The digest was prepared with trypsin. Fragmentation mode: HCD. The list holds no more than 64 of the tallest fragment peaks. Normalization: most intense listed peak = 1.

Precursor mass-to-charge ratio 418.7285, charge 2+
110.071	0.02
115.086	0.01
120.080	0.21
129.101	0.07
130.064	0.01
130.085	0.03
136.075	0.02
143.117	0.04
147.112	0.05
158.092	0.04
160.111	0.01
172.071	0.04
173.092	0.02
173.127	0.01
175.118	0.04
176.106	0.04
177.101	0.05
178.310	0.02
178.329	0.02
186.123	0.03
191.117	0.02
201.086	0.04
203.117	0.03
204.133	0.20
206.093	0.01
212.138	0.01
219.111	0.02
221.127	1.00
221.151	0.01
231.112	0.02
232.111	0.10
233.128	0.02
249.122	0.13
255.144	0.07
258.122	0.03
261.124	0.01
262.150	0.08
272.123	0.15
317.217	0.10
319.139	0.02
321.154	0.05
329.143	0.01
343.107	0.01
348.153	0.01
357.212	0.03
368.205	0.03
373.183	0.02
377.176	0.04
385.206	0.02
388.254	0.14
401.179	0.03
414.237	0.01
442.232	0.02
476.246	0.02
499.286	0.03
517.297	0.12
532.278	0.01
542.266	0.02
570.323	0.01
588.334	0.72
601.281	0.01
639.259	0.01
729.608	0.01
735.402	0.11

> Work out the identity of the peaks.
120.08 immonium F
129.10 y(1)-H2O
130.09 y(1)-NH3
147.11 y(1)
173.09 internal AE-CO
186.12 y(2)-H2O
191.12 internal FA-CO
201.09 internal AE
204.13 y(2)
219.11 internal FA
221.13 a(2)
231.11 b(2)-H2O
249.12 b(2)
272.12 internal AEA
317.22 y(3)
348.15 internal FAE
368.21 y(7)^2+
385.21 internal AEAL
388.25 y(4)
499.29 y(5)-H2O
517.30 y(5)
570.32 y(6)-H2O
588.33 y(6)
735.40 y(7)

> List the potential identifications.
{"TFAEALGK": 0.99}

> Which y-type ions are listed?
y1, y2, y3, y4, y5, y6 and y7.